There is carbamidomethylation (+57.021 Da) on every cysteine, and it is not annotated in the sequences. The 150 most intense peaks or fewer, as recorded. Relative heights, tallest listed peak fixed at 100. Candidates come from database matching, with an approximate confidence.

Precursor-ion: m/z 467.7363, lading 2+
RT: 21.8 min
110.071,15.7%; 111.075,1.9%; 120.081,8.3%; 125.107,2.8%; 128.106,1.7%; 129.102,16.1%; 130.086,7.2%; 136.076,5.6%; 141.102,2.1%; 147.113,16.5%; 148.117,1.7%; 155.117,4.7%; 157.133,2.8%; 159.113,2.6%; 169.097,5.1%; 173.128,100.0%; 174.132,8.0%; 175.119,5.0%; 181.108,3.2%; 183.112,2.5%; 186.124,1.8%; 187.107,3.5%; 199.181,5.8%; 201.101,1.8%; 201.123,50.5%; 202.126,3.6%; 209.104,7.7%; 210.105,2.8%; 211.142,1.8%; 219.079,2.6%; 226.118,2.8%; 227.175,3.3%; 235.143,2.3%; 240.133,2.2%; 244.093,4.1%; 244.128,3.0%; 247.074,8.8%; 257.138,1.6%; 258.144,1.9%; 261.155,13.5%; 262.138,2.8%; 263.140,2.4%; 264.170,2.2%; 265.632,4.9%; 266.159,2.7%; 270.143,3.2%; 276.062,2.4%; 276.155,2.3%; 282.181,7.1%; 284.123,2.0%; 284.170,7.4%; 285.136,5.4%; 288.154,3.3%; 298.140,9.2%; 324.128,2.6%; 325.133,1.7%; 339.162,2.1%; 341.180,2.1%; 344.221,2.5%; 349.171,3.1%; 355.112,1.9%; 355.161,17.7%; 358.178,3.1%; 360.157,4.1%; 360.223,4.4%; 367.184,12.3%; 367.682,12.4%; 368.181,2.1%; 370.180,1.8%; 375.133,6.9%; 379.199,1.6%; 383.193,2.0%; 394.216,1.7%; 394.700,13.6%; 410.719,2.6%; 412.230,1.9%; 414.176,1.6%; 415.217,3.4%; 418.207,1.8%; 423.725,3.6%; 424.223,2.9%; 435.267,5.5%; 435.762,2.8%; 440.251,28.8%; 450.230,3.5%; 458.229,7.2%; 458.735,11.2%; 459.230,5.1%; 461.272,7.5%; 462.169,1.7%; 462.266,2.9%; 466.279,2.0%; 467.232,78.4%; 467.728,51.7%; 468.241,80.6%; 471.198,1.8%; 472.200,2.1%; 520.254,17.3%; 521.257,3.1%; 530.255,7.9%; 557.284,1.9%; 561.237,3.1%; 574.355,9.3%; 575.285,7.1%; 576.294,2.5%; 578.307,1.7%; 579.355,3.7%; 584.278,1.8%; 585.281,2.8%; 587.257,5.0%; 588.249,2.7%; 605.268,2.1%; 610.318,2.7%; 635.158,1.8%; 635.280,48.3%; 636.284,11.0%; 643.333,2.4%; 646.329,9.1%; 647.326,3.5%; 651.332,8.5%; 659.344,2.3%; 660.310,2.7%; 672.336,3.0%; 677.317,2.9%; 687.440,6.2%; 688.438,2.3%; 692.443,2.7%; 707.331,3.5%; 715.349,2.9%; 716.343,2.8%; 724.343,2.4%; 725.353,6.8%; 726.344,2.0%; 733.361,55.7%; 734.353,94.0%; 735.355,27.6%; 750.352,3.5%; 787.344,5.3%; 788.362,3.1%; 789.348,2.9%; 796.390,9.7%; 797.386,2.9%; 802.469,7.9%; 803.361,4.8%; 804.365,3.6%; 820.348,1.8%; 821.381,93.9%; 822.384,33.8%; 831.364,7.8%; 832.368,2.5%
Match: LSVDCVNK [almost certain]
Modifications: only the fixed ones | Calculated mass: 933.4590 Da | Backbone bonds with an ion: 7 of 7
Assigned peaks: 129.102 = y1-H2O; 130.086 = y1-NH3; 147.113 = y1; 148.117 = y1 isotope; 159.113 = int SV-CO; 169.097 = int SV-H2O; 173.128 = a2; 174.132 = a2 isotope; 183.112 = b2-H2O; 187.107 = int SV; 201.123 = b2; 202.126 = b2 isotope; 244.128 = y2-NH3; 261.155 = y2; 276.062 = int DC; 282.181 = b3-H2O; 360.223 = y3; 367.682 = y6++; 368.181 = y6++ isotope; 375.133 = int VDC; 415.217 = b4; 458.735 = precursor-H2O++; 520.254 = y4; 521.257 = y4 isotope; 635.280 = y5; 636.284 = y5 isotope; 716.343 = y6-H2O; 734.353 = y6; 735.355 = y6 isotope; 788.362 = b7; 821.381 = y7; 822.384 = y7 isotope

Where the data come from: Sample conditions: run type: standard. Fragment ions were generated by HCD. Sample: chemically synthesised peptides.